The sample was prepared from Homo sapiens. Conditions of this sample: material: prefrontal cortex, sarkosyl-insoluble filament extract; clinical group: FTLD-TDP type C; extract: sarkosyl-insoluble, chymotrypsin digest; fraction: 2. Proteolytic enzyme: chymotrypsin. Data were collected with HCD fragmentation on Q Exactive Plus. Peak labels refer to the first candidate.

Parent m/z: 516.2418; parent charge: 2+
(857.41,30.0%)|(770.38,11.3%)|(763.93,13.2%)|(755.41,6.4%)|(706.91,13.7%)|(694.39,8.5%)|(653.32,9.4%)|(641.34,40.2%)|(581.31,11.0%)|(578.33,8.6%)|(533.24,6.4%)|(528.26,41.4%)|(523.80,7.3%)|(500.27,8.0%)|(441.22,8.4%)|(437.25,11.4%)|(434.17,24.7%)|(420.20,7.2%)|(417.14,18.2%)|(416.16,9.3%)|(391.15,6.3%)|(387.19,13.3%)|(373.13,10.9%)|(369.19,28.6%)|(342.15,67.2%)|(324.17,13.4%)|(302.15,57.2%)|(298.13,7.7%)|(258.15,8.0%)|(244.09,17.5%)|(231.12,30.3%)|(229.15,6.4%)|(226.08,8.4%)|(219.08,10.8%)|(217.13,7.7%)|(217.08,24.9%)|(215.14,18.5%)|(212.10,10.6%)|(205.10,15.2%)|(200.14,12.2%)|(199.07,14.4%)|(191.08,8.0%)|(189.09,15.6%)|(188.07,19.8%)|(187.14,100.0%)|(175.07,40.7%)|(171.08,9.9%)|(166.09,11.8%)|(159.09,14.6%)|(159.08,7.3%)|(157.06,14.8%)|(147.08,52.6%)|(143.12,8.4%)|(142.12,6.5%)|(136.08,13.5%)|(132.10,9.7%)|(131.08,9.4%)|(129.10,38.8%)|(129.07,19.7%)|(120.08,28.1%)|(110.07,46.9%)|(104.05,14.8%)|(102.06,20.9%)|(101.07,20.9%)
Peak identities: 102.06: immonium E, 110.07: immonium H, 147.08: a2, 157.06: b2-18, 159.09: immonium W, 175.07: b2, 205.10: y1, 244.09: b3-18, 342.15: y2, 373.13: b4-18, 391.15: b4, 420.20: y7-18^2, 437.25: ISVH internal, 441.22: y3, 528.26: y4, 641.34: y5, 770.38: y6, 857.41: y7
Proposed peptide: SSSEISVHW (confident)
Chemical formula: C45H66N12O16
Calculated mass: 1030.4720 Da
Precursor mass error: -2.8 ppm
Share of listed intensity explained: 38%
From protein: Contactin-1 (CNTN1, Q12860)
Position in protein: 821-829
Precursor neutral mass: 1030.469 Da
Order taken from the database: none